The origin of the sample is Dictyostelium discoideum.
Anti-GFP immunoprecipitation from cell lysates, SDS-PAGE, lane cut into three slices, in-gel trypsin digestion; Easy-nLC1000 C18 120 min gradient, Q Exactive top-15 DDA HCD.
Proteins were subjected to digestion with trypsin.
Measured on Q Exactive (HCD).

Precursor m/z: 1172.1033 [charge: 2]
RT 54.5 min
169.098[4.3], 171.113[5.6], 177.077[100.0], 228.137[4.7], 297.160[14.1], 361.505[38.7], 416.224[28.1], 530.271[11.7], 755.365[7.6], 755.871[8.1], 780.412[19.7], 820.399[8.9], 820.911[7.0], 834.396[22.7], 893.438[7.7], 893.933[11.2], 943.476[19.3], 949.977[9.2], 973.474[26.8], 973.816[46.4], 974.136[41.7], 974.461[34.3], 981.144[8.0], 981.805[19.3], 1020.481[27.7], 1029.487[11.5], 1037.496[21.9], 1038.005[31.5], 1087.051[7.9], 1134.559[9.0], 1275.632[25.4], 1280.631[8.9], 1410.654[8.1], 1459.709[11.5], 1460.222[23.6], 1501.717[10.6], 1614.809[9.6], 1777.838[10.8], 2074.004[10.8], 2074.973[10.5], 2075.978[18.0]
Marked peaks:
b2: 171.113
y4: 416.224
y5: 530.271
y7: 780.412
y8: 943.476
y18++: 1037.496
y18++ iso1: 1038.005
y19++: 1087.051
y13: 1501.717
y14: 1614.809
y15: 1777.838
y18: 2074.004
Best match: AVVPAQYLDDNTIYHLNPSGR
Conf.: highly likely, 90%
PTMs: none; Elemental formula: C104H159N29O33; Calculated monoisotopic mass: 2342.1655 Da; Precursor error: +11.3 ppm; Share of listed intensity explained: 25%; Bond coverage: 9 of 20; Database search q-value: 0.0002; Source protein: S-adenosylmethionine synthase (metK, Q54F07); Protein positions: 216-236; Protein's organism: Dictyostelium discoideum; Measured neutral mass: 2342.192 Da